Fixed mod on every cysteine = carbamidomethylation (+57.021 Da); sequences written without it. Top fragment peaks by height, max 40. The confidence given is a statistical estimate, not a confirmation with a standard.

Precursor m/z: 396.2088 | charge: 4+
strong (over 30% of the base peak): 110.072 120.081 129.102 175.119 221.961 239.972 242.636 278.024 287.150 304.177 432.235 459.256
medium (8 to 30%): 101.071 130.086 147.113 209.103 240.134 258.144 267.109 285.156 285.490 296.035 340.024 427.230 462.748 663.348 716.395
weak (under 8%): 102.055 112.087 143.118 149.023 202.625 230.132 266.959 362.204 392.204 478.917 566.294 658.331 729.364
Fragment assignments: y1 (147.113), y3 (362.204), y4 (459.256), y4++ (230.132), y6 (716.395), y7++ (427.230), y7+++ (285.156), y8++ (462.748), y12+++ (478.917), b2 (304.177), b3 (432.235), b5 (658.331), b6 (729.364), y1-H2O (129.102), y1-NH3 (130.086), y2-NH3 (258.144), b2-NH3 (287.150), AH internal (209.103), HE internal (267.109), imm(Q) (101.071), imm(E) (102.055), imm(H) (110.072), imm(R-NH3) (112.087), imm(F) (120.081), y7+++ iso1 (285.490)
First choice: FRQPEAHEKPSQK (prob. 0.99)
Modifications: none; Molecular formula: C69H108N22O21; Calculated monoisotopic mass: 1580.8059 Da; Precursor mass error: +0.1 ppm; Explained intensity: 61%; Backbone bonds with an ion: 9 of 12; From protein: Coiled-coil domain-containing protein 180 (CCDC180, Q9P1Z9); Protein positions: 650-662; Protein's organism: Homo sapiens; Observed mass: 1580.806 Da; Stretches of unproven order: P4-E5, E8-K9, S11-Q12

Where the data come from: The sample originates from Homo sapiens. Sample conditions: material: ejaculated spermatozoa. Proteolysis: trypsin. Fragmentation was done with HCD.